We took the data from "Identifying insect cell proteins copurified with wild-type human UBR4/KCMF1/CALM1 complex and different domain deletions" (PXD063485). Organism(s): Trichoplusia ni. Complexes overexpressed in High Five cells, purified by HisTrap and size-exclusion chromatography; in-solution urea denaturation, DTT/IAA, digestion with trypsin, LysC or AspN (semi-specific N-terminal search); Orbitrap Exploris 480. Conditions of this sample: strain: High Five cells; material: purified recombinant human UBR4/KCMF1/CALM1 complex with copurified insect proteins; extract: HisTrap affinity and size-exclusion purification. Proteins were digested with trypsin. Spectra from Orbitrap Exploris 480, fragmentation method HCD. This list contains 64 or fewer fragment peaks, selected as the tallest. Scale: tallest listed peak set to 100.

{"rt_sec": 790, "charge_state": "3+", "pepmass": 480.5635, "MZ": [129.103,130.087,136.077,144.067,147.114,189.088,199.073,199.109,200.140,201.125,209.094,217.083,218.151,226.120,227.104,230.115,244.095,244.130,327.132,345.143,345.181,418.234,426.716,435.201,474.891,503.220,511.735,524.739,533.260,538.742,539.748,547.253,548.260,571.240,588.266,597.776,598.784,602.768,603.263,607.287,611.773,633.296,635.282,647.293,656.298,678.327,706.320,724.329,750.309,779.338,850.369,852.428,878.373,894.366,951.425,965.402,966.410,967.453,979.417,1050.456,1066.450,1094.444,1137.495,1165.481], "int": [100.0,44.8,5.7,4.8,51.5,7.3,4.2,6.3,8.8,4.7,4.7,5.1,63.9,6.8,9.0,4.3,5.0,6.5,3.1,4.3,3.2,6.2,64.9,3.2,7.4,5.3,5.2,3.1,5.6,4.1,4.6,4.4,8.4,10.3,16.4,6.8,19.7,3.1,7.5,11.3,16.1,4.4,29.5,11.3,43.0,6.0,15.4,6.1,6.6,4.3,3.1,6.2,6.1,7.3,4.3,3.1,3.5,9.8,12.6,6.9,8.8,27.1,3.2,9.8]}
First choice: KDTQDYRDAEAK (prob. 0.99)
Calculated monoisotopic mass: 1438.6688 Da
Precursor error: -0.1 ppm
Matched intensity: 75%
Protein: Ataxin-2-like protein (LOC113495904, A0A7E5VQT9)
Order not shown by the fragments: Y6-R7
Assignments: y1-H2O = 129.103; y1-NH3 = 130.087; Imm-Y = 136.077; y1 = 147.114; internal DT-CO = 189.088; internal DT-H2O = 199.073; y2-H2O = 200.140; y2-NH3 = 201.125; internal DT = 217.083; y2 = 218.151; b2-H2O = 226.120; b2-NH3 = 227.104; internal TQ = 230.115; internal QD = 244.095; b2 = 244.130; internal DTQ-H2O = 327.132; internal DTQ = 345.143; b3 = 345.181; y4 = 418.234; y7++ = 426.716; internal DYR = 435.201; parent-NH3+++ = 474.891; b8-NH3++ = 503.220; b8++ = 511.735; y5 = 533.260; b9-NH3++ = 538.742; y9-NH3++ = 539.748; b9++ = 547.253; y9++ = 548.260; b5-NH3 = 571.240; b5 = 588.266; y10++ = 598.784; b10-H2O++ = 602.768; b10-NH3++ = 603.263; b10++ = 611.773; b11++ = 647.293; y11++ = 656.298; y7 = 852.428; y8 = 967.453